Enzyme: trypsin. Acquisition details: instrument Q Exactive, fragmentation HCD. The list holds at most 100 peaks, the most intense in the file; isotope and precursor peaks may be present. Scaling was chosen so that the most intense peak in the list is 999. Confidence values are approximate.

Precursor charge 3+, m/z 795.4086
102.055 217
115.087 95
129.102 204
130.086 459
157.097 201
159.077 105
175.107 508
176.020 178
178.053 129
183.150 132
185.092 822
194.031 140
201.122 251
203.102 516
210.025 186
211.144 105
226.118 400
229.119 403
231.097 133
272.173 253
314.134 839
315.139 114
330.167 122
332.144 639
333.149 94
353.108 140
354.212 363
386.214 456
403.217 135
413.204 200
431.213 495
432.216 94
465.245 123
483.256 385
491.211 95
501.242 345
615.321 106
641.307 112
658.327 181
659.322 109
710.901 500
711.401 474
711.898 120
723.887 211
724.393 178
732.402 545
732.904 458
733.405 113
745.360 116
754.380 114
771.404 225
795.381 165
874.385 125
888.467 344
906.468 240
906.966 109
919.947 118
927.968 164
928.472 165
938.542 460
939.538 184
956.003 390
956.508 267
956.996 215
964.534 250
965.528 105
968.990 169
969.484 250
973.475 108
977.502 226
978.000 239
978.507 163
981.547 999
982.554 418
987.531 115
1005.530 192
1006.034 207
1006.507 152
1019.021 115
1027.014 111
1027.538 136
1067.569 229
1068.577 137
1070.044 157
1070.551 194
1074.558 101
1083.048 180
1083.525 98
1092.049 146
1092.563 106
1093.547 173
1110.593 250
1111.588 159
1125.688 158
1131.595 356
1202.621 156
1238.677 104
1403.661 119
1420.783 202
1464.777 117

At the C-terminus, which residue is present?
Arginine (R).

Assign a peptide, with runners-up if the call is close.
- TTEVVEFDPQKEPLLR[Deamidated]DNPR (0.90)

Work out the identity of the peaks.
{"981.547": "y8", "314.134": "b3-H2O", "185.092": "b2-H2O", "332.144": "b3", "732.402": "y12 2+", "203.102": "b2", "175.107": "a2", "431.213": "b4", "732.904": "y12 2+ 13C", "386.214": "y3", "982.554": "y8 13C", "229.119": "int EV", "226.118": "int PQ", "483.256": "int PQKE", "354.212": "int PQK", "501.242": "y4", "272.173": "y2", "201.122": "int EV-CO", "964.534": "y8-NH3", "1110.593": "y9", "969.484": "y16-NH3 2+ 13C", "978.000": "y16 2+ 13C", "977.502": "y16 2+", "771.404": "y6", "102.055": "imm(E)", "723.887": "y12-NH3 2+", "413.204": "b4-H2O", "658.327": "y5", "1083.048": "y18-NH3 2+", "724.393": "y12-NH3 2+ 13C", "1093.547": "y9-NH3", "968.990": "y16-NH3 2+", "928.472": "y15 2+ 13C", "927.968": "y15 2+", "978.507": "y16 2+ 13C2", "1111.588": "y9 13C", "403.217": "a4", "231.097": "int TE", "183.150": "int PL-CO", "330.167": "int TEV", "1403.661": "b12", "754.380": "y6-NH3", "315.139": "b3-H2O 13C", "733.405": "y12 2+ 13C2", "641.307": "b6-H2O", "659.322": "b6", "211.144": "int PL", "1238.677": "y10", "491.211": "int VEFD", "333.149": "b3 13C", "432.216": "b4 13C"}

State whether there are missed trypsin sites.
The enzyme failed to cut after K11, giving a count of 1.